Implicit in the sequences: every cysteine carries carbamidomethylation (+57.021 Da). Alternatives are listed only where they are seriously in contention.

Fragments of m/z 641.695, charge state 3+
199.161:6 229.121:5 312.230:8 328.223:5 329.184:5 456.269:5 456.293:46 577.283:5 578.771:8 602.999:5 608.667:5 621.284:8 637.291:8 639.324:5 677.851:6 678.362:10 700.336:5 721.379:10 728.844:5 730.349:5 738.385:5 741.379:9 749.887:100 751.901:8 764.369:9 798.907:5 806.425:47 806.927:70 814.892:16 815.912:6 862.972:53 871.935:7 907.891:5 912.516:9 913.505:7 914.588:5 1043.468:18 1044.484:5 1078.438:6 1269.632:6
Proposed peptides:
  VVIIGSTNRPDSIDPALR [high, 90%]
Modifications: none
Formula: C83H143N25O27
Theoretical neutral mass: 1922.0585 Da
Bonds covered: 7 of 17
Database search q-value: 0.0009
Order taken from the database: T7-D14, P15-R18
Explained peaks: 229.121: ID internal; 312.230: b3; 456.293: y4; 677.851: y12^2; 721.379: y13^2; 741.379: y14-NH3^2; 749.887: y14^2; 806.425: y15^2; 806.927: y15^2 isotope; 862.972: y16^2; 912.516: y17^2

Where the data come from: Derived from Adineta vaga. Experimental condition: material: whole animal soluble protein extract. Cleaved with trypsin. The data come from timsTOF Pro.